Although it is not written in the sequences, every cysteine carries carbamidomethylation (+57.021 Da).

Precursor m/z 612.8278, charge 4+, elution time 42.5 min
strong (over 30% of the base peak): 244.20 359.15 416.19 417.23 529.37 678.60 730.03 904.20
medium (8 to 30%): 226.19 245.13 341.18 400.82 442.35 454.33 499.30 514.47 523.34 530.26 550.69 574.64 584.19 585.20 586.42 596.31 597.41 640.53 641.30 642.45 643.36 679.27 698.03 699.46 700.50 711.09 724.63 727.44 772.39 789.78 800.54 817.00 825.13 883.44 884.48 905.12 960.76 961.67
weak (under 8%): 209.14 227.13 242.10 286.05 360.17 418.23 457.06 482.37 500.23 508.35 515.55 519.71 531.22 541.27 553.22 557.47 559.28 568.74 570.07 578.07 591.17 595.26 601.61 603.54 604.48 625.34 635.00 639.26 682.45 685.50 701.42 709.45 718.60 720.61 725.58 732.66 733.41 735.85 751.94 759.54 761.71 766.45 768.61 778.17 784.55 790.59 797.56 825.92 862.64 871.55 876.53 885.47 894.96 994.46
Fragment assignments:
226.19,y2-H2O
244.20,y2
359.15,y3
360.17,y3 13C
400.82,y8(2+)
416.19,y4
417.23,y4 13C
529.37,y5
530.26,y5 13C
642.45,y6
678.60,b20(3+)
682.45,y7-NH3
699.46,y7
789.78,b15(2+)
800.54,y8
825.13,b16(2+)
871.55,y9
904.20,b18(2+)
960.76,b19(2+)
Best candidate: AMQEHGHHPLLLVGGATGLIGDPK
Confidence: very high
Not ruled out: nothing close
PTMs: none
Elemental formula: C108H174N32O31S
Monoisotopic mass: 2447.2743 Da
Error: +3.2 ppm
Share of listed intensity explained: 44%
Cleavages seen: 8 of 23
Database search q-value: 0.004
Source protein: Tyrosine--tRNA ligase (tyrS, U1F7P7)
Order not fixed by the main ion series: A1-G15, P23-K24

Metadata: Taxonomy: Cutibacterium granulosum DSM 20700. The protein sample was treated with trypsin for digestion. Spectra from Orbitrap Fusion Lumos, fragmentation method CID. Low-resolution MS/MS; allow 0.5 m/z on fragment masses.